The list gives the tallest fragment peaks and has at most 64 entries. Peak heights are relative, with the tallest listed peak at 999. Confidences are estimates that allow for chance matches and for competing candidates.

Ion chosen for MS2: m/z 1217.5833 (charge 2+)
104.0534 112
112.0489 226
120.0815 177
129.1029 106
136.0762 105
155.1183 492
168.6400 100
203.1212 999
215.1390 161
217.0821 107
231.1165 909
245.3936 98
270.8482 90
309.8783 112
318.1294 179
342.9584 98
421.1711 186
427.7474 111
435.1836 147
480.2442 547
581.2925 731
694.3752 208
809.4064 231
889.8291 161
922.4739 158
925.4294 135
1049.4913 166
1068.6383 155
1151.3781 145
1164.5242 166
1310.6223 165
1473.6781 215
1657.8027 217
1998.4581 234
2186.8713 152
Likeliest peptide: VMLTDTSGGVYEQMLDITGFEK (confidence 90%)
Theoretical neutral mass: 2433.1444 Da
Precursor mass error: +3.2 ppm
Residues whose order the peaks leave open: V1-M2, L3-V10, E12-M14, G19-K22
Interpreted peaks: 104.0534 is imm. M, 120.0815 is imm. F, 129.1029 is y1-H2O, 136.0762 is imm. Y, 203.1212 is a2, 215.1390 is internal LT, 217.0821 is internal TD, 231.1165 is b2, 318.1294 is internal TDT, 421.1711 is internal YEQ, 435.1836 is internal TGFE, 480.2442 is y4, 581.2925 is y5, 694.3752 is y6, 809.4064 is y7, 922.4739 is y8, 1310.6223 is y11, 1473.6781 is y12

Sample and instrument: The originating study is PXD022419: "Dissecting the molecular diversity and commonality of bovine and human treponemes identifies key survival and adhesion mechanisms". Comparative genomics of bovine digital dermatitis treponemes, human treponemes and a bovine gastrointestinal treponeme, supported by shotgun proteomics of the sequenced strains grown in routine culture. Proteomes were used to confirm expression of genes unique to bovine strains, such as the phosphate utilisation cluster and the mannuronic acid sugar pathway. The sample: organism: Treponema pedis; material: cell pellet. Digestion: trypsin. Analysis was carried out on Q Exactive.